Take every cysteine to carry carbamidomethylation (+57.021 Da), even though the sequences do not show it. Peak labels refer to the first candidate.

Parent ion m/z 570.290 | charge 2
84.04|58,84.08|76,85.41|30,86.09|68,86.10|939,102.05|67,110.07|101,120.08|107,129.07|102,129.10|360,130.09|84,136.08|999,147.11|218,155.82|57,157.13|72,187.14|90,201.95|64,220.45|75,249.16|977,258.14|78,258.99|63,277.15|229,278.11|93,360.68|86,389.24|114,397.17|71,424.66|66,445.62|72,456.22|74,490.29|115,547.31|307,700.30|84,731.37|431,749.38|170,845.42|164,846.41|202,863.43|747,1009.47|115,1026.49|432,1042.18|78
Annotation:
84.04	immonium E-H2O
84.08	immonium K-NH3
86.10	immonium L/I
102.05	immonium E
129.10	y1-H2O
130.09	y1-NH3
136.08	immonium Y
147.11	y1
249.16	a2
258.14	y2-H2O
277.15	b2
278.11	internal YN
389.24	y3
490.29	y4
547.31	y5
731.37	y6-H2O
749.38	y6
845.42	y7-H2O
846.41	b7-H2O
863.43	y7
1009.47	y8-NH3
1026.49	y8
Proposed peptide: IYNW(ox)GTLEK (prob. 0.90)
Modified residues: oxidation on W4; Molecular formula: C53H78N12O16; Theoretical neutral mass: 1138.5659 Da; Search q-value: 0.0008; Precursor neutral mass: 1138.565 Da; Residues whose order the peaks leave open: L7-E8

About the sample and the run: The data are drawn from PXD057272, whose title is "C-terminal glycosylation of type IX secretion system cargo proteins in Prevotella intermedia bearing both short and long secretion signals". Species: Prevotella intermedia ATCC 25611 = DSM 20706. Sample conditions: strain: ATCC 25611; medium: brain-heart infusion and tryptic soy broth with hemin, vitamin K and cysteine; time: 24 h growth. Protein digestion was performed with trypsin. The experiment used Orbitrap Fusion Lumos as its mass spectrometer.